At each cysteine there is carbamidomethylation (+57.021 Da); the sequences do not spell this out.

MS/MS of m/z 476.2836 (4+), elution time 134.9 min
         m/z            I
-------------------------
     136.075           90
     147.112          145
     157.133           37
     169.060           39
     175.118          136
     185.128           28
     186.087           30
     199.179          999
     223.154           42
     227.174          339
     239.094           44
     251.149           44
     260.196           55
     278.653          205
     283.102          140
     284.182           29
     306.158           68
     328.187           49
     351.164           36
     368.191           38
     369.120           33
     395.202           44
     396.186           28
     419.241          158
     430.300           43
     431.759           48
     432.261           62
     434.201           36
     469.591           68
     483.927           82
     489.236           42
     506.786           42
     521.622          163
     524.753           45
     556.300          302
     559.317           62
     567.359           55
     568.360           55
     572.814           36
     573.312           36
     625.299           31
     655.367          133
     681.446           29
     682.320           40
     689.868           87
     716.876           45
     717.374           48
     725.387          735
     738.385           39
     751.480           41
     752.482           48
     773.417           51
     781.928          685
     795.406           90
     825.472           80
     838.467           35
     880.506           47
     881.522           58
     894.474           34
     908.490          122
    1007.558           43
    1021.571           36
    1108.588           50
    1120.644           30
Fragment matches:
| m/z | ion |
|---|---|
| 199.179 | a2+ |
| 725.387 | y13++ |
| 781.928 | y14++ |
| 227.174 | b2+ |
| 556.300 | y4+ |
| 278.653 | y4++ |
| 521.622 | y14+++ |
| 419.241 | y3+ |
| 175.118 | y1+ |
| 655.367 | y5+ |
| 689.868 | y12++ |
| 483.927 | y13+++ |
| 825.472 | y7+ |
| 306.158 | y2+ |
| 559.317 | y15+++ |
| 773.417 | y14-NH3++ |
| 1108.588 | y10+ |
| 328.187 | y5++ |
| 717.374 | y13-NH3++ 13C |
| 716.876 | y13-NH3++ |
| 251.149 | internal HI |
| 223.154 | internal HI-CO |
| 157.133 | internal LA-CO |
| 838.467 | y15++ |
| 186.087 | internal AN |
| 185.128 | internal LA |
Ranking:
1) LIILANRGPEGLVHIMR [99%]
Theoretical neutral mass: 1901.1033 Da; Error: +1.0 ppm; Bonds covered: 11 of 16; From protein: Junction plakoglobin a (JUP, A0A671TTF4); Measured neutral mass: 1901.105 Da; Stretches of unproven order: N6-R7, G8-E10, G11-L12

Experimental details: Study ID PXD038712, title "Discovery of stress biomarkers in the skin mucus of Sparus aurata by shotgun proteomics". The sample comes from Sparus aurata. Sample details: material: skin mucus; treatment: hypoxia. The proteins underwent trypsin digestion. Instrument: Q Exactive.